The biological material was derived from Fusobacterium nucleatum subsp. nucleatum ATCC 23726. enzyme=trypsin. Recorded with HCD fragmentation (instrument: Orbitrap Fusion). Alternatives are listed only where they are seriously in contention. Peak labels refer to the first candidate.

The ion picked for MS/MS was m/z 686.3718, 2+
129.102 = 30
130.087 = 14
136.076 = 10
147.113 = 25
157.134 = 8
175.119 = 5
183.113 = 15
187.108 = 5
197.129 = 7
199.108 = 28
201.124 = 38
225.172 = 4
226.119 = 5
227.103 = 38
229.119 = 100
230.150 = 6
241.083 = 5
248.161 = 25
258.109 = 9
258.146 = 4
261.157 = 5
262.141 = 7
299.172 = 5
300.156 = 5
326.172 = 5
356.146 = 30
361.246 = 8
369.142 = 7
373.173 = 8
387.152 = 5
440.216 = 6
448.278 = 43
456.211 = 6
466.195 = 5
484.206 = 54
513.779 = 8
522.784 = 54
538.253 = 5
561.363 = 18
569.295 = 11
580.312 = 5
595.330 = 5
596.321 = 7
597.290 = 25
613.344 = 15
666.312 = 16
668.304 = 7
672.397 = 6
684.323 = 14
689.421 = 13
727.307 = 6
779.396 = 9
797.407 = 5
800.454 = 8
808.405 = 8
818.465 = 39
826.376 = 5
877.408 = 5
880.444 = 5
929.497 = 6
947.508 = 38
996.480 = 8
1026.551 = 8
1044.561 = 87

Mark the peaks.
147.113 = y1 +K; 248.161 = y2 +T; 361.246 = y3 +L; 448.278 = y4 +S; 561.363 = y5 +I; 689.421 = y6 +Q; 818.465 = y7 +E; 947.508 = y8 +E; 1044.561 = y9 +P; 522.784 = y9²⁺; 229.119 = b2 +LD; 129.102 = y1-H2O; 130.087 = y1-NH3; 230.150 = y2-H2O; 672.397 = y6-NH3; 800.454 = y7-H2O; 929.497 = y8-H2O; 1026.551 = y9-H2O; 513.779 = y9-H2O²⁺; 201.124 = a2; 197.129 = int(VP); 199.108 = int(PE-CO); 227.103 = int(PE); 258.109 = int(EQ); 326.172 = int(VPE); 356.146 = int(PEE); 369.142 = int(EEQ-H2O); 387.152 = int(EEQ); 484.206 = int(PEEQ); 597.290 = int(PEEQI); 684.323 = int(PEEQIS)

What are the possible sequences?
LDVPEEQISLTK
Assignment confidence: confident

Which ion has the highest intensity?
m/z 229.119 is labelled b2, which refers to the first 2 residues (LD), charge 1+.

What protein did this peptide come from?
DNA-directed RNA polymerase subunit beta (rpoB, Q8RHI6), residues 367 to 378.

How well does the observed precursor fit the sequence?
Error -0.2 ppm vs. calculated m/z 686.3719.